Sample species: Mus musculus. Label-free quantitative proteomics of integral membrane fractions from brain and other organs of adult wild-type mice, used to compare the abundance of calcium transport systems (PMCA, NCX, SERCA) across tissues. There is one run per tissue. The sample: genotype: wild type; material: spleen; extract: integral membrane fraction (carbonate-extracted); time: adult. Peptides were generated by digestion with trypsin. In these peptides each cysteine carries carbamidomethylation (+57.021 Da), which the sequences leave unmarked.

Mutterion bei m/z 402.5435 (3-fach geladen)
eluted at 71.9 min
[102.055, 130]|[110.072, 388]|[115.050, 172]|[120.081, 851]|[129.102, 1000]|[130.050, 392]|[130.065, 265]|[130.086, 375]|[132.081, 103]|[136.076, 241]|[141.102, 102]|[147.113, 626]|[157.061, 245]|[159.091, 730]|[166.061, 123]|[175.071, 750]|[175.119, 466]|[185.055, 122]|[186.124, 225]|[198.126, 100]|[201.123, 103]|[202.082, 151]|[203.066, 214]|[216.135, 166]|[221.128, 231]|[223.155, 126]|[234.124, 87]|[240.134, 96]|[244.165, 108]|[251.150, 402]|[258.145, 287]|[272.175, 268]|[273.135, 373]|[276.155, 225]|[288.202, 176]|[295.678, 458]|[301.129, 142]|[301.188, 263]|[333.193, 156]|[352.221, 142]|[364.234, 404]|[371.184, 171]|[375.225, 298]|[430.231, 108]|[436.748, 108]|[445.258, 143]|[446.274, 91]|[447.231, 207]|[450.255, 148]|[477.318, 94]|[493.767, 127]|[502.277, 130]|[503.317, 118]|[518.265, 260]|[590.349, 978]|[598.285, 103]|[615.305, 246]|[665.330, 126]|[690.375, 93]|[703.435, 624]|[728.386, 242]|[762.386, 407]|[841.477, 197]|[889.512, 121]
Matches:
1) DSNWISKVEK, 99%
Modified residues: none
Molecular formula: C53H84N14O18
Explained intensity: 45%
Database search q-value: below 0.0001
Source protein: Transferrin receptor protein 1 (Tfrc, Q62351)
Residues: 528-537
Observed mass: 1204.609 Da
Stretches of unproven order: D1-S2
Peak assignments:
[102.055, 130] <E immonium>|[110.072, 388] <unassigned>|[115.050, 172] <unassigned>|[120.081, 851] <unassigned>|[129.102, 1000] <y1-H2O>|[130.050, 392] <unassigned>|[130.065, 265] <unassigned>|[130.086, 375] <y1-NH3>|[132.081, 103] <unassigned>|[136.076, 241] <unassigned>|[141.102, 102] <unassigned>|[147.113, 626] <y1>|[157.061, 245] <unassigned>|[159.091, 730] <W immonium>|[166.061, 123] <unassigned>|[175.071, 750] <a2>|[175.119, 466] <unassigned>|[185.055, 122] <b2-H2O>|[186.124, 225] <unassigned>|[198.126, 100] <unassigned>|[201.123, 103] <unassigned>|[202.082, 151] <unassigned>|[203.066, 214] <b2>|[216.135, 166] <unassigned>|[221.128, 231] <unassigned>|[223.155, 126] <unassigned>|[234.124, 87] <unassigned>|[240.134, 96] <unassigned>|[244.165, 108] <unassigned>|[251.150, 402] <unassigned>|[258.145, 287] <y2-H2O>|[272.175, 268] <unassigned>|[273.135, 373] <unassigned>|[276.155, 225] <y2>|[288.202, 176] <unassigned>|[295.678, 458] <y5²⁺>|[301.129, 142] <unassigned>|[301.188, 263] <unassigned>|[333.193, 156] <unassigned>|[352.221, 142] <y6²⁺>|[364.234, 404] <unassigned>|[371.184, 171] <unassigned>|[375.225, 298] <y3>|[430.231, 108] <unassigned>|[436.748, 108] <y7-NH3²⁺>|[445.258, 143] <y7²⁺>|[446.274, 91] <unassigned>|[447.231, 207] <unassigned>|[450.255, 148] <unassigned>|[477.318, 94] <unassigned>|[493.767, 127] <y8-NH3²⁺>|[502.277, 130] <y8²⁺>|[503.317, 118] <y4>|[518.265, 260] <unassigned>|[590.349, 978] <y5>|[598.285, 103] <unassigned>|[615.305, 246] <unassigned>|[665.330, 126] <unassigned>|[690.375, 93] <unassigned>|[703.435, 624] <y6>|[728.386, 242] <unassigned>|[762.386, 407] <unassigned>|[841.477, 197] <unassigned>|[889.512, 121] <y7>
Looks chimeric with: ILHLLGQEGPK, charge 3, m/z 402.24; its peaks: y2 244.165, y3 301.188, b3 364.234, y4 430.231, b4 477.318, y6 615.305, y8 841.477